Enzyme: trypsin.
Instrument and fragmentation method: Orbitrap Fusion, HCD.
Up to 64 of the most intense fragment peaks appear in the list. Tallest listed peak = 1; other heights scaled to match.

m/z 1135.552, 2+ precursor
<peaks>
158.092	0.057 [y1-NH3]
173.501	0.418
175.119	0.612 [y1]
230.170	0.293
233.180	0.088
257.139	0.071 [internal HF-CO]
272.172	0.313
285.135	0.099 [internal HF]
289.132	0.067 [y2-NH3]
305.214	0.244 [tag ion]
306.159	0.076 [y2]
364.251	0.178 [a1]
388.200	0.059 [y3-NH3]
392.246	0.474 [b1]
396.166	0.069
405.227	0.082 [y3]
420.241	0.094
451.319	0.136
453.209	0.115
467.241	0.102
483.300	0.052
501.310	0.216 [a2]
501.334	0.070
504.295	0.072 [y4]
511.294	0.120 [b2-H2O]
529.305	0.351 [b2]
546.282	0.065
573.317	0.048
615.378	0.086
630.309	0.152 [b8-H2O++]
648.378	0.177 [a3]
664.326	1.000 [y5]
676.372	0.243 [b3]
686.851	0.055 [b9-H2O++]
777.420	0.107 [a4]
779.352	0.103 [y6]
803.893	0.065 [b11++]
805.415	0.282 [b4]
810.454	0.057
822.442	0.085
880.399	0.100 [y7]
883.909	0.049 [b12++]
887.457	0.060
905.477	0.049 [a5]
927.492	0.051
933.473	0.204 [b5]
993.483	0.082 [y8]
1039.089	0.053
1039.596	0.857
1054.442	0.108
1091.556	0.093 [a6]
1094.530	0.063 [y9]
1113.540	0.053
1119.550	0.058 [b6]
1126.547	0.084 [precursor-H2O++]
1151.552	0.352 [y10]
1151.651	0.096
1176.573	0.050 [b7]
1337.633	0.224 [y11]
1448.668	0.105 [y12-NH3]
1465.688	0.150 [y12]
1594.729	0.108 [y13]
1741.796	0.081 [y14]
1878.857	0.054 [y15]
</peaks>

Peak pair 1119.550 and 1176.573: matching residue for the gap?
The distance between the peaks is 57.023, which fits the residue mass of glycine (G), 57.021.

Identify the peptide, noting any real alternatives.
1) [TMTpro]-SHFEQWGTLTDC[Carbamidomethyl]VVMR (99%)

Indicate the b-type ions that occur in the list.
b1, b2, b3, b4, b5, b6, b7, b11 and b12.